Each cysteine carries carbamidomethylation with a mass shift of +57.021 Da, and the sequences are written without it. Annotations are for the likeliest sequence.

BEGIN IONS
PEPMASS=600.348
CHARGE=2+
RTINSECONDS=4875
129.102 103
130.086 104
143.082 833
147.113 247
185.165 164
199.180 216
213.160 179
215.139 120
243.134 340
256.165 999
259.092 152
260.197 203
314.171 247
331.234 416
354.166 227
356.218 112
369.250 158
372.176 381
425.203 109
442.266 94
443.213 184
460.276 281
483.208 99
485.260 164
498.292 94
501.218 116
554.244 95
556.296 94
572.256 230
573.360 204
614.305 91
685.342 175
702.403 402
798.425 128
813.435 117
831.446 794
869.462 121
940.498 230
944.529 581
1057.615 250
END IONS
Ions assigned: 129.102 [y1-H2O]; 130.086 [y1-NH3]; 143.082 [b1]; 147.113 [y1]; 215.139 [internal-LE-CO]; 243.134 [internal-LE]; 256.165 [b2]; 259.092 [internal-EE]; 260.197 [y2]; 314.171 [internal-LEA]; 331.234 [y3]; 354.166 [internal-LEE-H2O]; 356.218 [internal-LLE]; 369.250 [b3]; 372.176 [internal-LEE]; 442.266 [y4-H2O]; 443.213 [internal-ELEA]; 460.276 [y4]; 485.260 [internal-LLEE]; 498.292 [b4]; 501.218 [internal-EELE]; 573.360 [y5]; 702.403 [y6]; 813.435 [y7-H2O]; 831.446 [y7]; 869.462 [b7]; 940.498 [b8]; 944.529 [y8]; 1057.615 [y9]
Proposed sequence: (carb)-VLLEELEALK
Match confidence: near certain
Chemical formula: C54H94N12O18 | Backbone bonds with an ion: 9 of 9 | Taxon: Homo sapiens | Neutral mass: 1198.681 Da

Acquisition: In terms of species, the sample is from Homo sapiens. Enzyme used for proteolysis: trypsin. The fragmentation method was HCD.